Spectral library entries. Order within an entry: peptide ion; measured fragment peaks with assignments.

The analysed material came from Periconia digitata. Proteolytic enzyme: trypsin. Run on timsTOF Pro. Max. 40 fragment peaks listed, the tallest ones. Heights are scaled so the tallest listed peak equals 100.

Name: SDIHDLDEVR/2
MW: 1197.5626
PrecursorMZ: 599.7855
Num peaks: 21
453.203 2 b4
479.241 2
568.231 3 b5
591.271 1 precursor-NH3++
610.245 1
631.337 7 y5
681.317 2 b6
746.364 18 y6
796.345 2 b7
849.414 1
860.408 1
883.419 21 y7
893.386 2
925.392 4 b8
961.378 1
990.448 1
996.505 5 y8
1024.464 1 b9
1088.528 3
1180.530 8
1198.558 100 precursor
How sure: 99%

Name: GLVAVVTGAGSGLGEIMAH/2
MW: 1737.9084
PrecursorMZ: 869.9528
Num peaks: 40
270.177 8 b3
341.215 24 b4
395.265 10
412.289 14 a5
440.283 63 b5
471.233 10 y4
511.351 7
512.357 11
539.350 50 b6
541.329 11
581.337 5
596.373 6
600.292 12
612.412 9
640.398 41 b7
657.298 29 y6
669.394 10
679.408 19 b8-H2O
697.424 12 b8
740.461 6 a9
768.459 41 b9
770.385 12 y7
825.482 21 b10
827.402 39 y8
912.506 17 b11
914.434 23 y9
969.527 4 b12
971.458 72 y10
1042.494 25 y11
1082.617 9 b13
1099.521 80 y12
1200.559 79 y13
1299.629 37 y14
1301.632 11
1398.707 12 y15
1469.756 18 y16
1568.789 7 y17
1720.897 9
1721.900 12
1738.904 100 precursor
How sure: 99%